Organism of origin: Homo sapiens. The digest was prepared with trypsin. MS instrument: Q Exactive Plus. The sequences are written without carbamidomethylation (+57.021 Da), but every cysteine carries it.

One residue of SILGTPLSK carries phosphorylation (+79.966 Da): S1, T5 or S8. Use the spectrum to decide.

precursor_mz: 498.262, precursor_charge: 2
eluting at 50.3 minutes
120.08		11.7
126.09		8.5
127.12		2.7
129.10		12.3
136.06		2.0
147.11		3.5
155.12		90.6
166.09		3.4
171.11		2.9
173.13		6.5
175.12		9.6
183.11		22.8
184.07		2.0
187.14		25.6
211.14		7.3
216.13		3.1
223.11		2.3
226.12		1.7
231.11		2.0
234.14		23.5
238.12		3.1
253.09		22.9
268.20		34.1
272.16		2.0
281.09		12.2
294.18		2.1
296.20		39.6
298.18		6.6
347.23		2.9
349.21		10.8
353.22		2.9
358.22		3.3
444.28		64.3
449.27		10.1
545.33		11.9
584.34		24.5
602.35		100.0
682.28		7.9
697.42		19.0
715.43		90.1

Site = S1; peptide = S[Phospho]ILGTPLSK. ion(s): b2 at 281.09, y6 at 602.35 and y7 at 715.43 | fits: S1 | does not fit: T5. y4 at 444.28, y6 at 602.35 and y7 at 715.43: consistent with S1, not with S8.

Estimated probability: 0.99
What each peak is: 129.10: y1-H2O; 147.11: y1; 171.11: internal LG; 183.11: b2-H3PO4; 211.14: internal PL; 216.13: y2-H2O; 234.14: y2; 253.09: a2; 272.16: internal LGT; 281.09: b2; 296.20: b3-H3PO4; 298.18: internal PLS; 347.23: y3; 349.21: y7-H2O^2; 353.22: b4-H3PO4; 358.22: y7^2; 444.28: y4; 449.27: precursor-H3PO4^2; 545.33: y5; 584.34: y6-H2O; 602.35: y6; 697.42: y7-H2O; 715.43: y7